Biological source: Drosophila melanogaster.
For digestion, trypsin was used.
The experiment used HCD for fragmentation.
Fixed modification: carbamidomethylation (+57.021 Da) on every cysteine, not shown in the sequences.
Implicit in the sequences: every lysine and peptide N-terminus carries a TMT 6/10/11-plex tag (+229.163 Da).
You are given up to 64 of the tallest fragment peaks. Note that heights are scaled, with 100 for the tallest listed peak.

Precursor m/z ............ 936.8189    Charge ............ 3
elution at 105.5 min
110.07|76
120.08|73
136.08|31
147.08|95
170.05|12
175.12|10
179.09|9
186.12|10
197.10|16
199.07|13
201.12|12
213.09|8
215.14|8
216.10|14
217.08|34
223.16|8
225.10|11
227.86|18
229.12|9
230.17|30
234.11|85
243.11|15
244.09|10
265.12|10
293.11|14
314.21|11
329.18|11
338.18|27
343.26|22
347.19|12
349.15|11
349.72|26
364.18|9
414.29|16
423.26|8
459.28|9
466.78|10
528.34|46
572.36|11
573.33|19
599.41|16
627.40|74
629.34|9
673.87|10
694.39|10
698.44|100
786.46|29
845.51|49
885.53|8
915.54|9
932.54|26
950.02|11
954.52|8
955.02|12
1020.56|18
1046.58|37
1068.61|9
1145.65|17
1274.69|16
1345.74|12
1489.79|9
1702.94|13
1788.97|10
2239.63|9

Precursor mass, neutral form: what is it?
2807.435 Da [(m/z − 1.00728) × 3].

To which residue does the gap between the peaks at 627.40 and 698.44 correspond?
The difference is 71.04, which corresponds to alanine (A), residue mass 71.04.

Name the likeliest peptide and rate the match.
LANVAFSNVEASGVLSHIMYELSQ (firm)

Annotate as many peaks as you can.
H immonium	110.07
F immonium	120.08
Y immonium	136.08
y1	147.08
internal-SH-CO	197.10
internal-LS	201.12
y2-H2O	216.10
y2-NH3	217.08
internal-SH	225.10
internal-VE	229.12
intact tag	230.17
y2	234.11
internal-YE-CO	265.12
internal-YE	293.11
y3-H2O	329.18
internal-LSH	338.18
b1	343.26
y3	347.19
internal-FSN	349.15
b2	414.29
b3	528.34
a4	599.41
b4	627.40
b5	698.44
b6	845.51
b7	932.54
b17-H2O 2+	954.52
b17-NH3 2+	955.02
b8	1046.58
b9	1145.65
b10	1274.69
b11	1345.74
b13	1489.79
b16	1788.97